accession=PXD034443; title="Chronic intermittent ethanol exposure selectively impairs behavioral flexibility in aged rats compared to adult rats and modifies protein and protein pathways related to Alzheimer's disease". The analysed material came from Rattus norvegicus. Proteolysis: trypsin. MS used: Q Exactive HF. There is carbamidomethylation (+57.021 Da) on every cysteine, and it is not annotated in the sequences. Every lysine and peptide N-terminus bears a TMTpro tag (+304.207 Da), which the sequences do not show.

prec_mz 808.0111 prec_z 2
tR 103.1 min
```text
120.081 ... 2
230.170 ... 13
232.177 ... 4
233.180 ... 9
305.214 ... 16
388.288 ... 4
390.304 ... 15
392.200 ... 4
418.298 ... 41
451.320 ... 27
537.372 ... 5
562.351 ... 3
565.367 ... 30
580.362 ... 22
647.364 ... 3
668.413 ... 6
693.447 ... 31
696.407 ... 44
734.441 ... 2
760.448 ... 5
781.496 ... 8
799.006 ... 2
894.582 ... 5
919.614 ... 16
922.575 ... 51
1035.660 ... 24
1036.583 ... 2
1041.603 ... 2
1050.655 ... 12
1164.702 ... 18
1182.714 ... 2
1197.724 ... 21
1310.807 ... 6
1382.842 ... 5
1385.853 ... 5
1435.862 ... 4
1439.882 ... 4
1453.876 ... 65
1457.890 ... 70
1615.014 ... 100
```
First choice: LFMLLLEK (firm, 99%)
Modifications: only the fixed ones
Calculated monoisotopic mass: 1614.0076 Da
Explained intensity: 70%
Cleavages seen: 6 of 7
Source protein: DNA damage-binding protein 1 (Ddb1, Q9ESW0)
Protein's organism: Rattus norvegicus
Observed mass: 1614.008 Da
Residues whose order the peaks leave open: none
Fragment matches: Imm-F at 120.081; intact tag at 305.214; a1 at 390.304; int FML at 392.200; b1 at 418.298; y1 at 451.320; a2 at 537.372; y2-18 at 562.351; b2 at 565.367; y2 at 580.362; a3 at 668.413; y3 at 693.447; b3 at 696.407; precursor-18^2 at 799.006; a5 at 894.582; y5 at 919.614; b5 at 922.575; b6 at 1035.660; y6 at 1050.655; b7 at 1164.702; y7 at 1197.724; precursor at 1615.014